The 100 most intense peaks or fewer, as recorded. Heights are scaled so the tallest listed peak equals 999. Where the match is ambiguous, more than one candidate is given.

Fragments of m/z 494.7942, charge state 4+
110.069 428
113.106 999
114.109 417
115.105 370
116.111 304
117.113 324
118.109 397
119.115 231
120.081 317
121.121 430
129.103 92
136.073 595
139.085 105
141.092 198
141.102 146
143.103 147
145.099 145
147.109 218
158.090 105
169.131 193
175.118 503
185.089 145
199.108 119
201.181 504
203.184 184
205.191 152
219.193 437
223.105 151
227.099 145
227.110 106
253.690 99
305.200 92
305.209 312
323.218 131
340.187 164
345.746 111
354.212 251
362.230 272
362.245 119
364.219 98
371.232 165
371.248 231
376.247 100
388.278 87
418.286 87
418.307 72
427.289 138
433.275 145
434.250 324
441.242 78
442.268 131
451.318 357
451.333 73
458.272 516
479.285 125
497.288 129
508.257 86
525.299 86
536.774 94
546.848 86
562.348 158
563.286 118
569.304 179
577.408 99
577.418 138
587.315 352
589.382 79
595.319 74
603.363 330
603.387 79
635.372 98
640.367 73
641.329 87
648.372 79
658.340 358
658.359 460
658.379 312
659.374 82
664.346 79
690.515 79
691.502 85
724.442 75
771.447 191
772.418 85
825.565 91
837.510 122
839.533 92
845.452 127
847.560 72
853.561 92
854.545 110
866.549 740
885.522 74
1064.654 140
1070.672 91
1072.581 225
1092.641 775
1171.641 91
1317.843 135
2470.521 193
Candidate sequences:
* (itraq8)-EK(itraq8)PELLAESPVR, 99%
PTMs: an iTRAQ 8-plex tag on the N-terminus and an iTRAQ 8-plex tag on K2; Calculated monoisotopic mass: 1975.1563 Da; Mass error: -4.4 ppm; Share of listed intensity explained: 44%; Precursor neutral mass: 1975.148 Da
Assignments: 113.106: reporter | 114.109: reporter | 115.105: reporter | 116.111: reporter | 117.113: reporter | 118.109: reporter | 119.115: reporter | 121.121: reporter | 158.090: y1-NH3 | 175.118: y1 | 305.209: intact tag | 354.212: y3-NH3 | 371.232: y3 | 434.250: b1 | 441.242: y4-NH3 | 458.272: y4 | 569.304: y5-H2O | 587.315: y5 | 603.363: b5(2+) | 641.329: y6-NH3 | 658.359: y6 | 771.447: y7 | 866.549: b2 | 1064.654: a4 | 1092.641: b4

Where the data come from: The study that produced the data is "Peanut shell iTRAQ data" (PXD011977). Derived from Arachis hypogaea. The protein sample was treated with trypsin for digestion. The spectra were recorded on TripleTOF 5600.